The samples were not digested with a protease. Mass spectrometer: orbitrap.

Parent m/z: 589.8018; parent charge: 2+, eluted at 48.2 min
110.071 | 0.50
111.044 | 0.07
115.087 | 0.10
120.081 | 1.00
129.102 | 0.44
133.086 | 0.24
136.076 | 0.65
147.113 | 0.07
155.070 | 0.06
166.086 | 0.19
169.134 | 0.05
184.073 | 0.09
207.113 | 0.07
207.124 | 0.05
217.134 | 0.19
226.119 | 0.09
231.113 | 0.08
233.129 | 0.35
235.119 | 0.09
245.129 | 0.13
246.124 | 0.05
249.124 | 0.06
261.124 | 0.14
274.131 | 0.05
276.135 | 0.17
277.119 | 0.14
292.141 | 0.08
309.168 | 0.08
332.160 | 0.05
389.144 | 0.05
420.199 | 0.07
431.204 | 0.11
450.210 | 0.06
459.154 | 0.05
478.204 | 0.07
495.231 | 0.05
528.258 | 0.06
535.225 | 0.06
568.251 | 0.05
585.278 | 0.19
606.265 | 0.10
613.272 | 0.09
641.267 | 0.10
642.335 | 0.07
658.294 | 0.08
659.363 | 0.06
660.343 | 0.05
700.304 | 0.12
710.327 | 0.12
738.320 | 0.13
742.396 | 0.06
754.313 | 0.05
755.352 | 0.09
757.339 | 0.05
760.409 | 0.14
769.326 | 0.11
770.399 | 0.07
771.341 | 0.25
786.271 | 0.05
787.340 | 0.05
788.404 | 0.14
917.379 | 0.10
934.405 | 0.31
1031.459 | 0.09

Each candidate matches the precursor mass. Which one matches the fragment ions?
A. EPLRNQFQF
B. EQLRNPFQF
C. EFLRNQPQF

EFLRNQPQF, listed as C.

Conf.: 99%
Assignments:
mz,ion
120.081,imm. F
166.086,y1
249.124,a2
276.135,y2-18
277.119,b2
642.335,b5-18
660.343,b5
760.409,a6
770.399,b6-18
788.404,b6
Another precursor seems to contribute: FPYADGPHQF/2 at m/z 589.77, with b2 245.129, y3 431.204, y4 528.258, y5 585.278, y6 700.304, y7 771.341, y8 934.405, y9 1031.459